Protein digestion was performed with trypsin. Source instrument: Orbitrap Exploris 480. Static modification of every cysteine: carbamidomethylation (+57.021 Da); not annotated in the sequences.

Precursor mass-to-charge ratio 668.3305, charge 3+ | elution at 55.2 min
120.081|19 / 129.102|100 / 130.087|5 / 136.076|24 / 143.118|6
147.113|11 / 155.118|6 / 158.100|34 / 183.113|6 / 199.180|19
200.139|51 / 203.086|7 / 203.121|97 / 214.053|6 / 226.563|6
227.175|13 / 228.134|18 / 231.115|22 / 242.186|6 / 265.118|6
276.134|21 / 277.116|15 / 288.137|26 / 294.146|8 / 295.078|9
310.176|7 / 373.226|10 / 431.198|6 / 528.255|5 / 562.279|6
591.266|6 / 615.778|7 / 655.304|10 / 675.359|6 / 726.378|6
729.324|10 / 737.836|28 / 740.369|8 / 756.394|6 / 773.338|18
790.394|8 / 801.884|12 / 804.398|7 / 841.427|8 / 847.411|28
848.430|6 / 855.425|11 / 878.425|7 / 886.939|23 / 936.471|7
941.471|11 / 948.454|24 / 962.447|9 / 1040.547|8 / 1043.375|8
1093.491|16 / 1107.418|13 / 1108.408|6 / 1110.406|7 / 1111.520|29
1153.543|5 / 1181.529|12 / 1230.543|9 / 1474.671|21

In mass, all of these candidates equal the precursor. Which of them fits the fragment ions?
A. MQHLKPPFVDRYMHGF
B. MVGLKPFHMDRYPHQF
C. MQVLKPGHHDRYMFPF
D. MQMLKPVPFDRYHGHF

Answer: B
Matched b and y ions stand at 2 for A, 16 for B, 1 for C and 1 for D.

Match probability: 99%
Peak labels:
* 120.081 = immonium F
* 136.076 = immonium Y
* 203.121 = a2+
* 231.115 = b2+
* 242.186 = internal LK
* 276.134 = y2-H2O+
* 277.116 = y2-NH3+
* 288.137 = b3+
* 294.146 = y2+
* 373.226 = internal KPF
* 431.198 = y3+
* 528.255 = y4+
* 615.778 = y9++
* 729.324 = y11-NH3++
* 737.836 = y11++
* 801.884 = y12++
* 847.411 = y6+
* 855.425 = b14++
* 878.425 = y14-NH3++
* 886.939 = y14++
* 936.471 = y15++
* 962.447 = y7+
* 1093.491 = y8+
* 1230.543 = y9+
* 1474.671 = y11+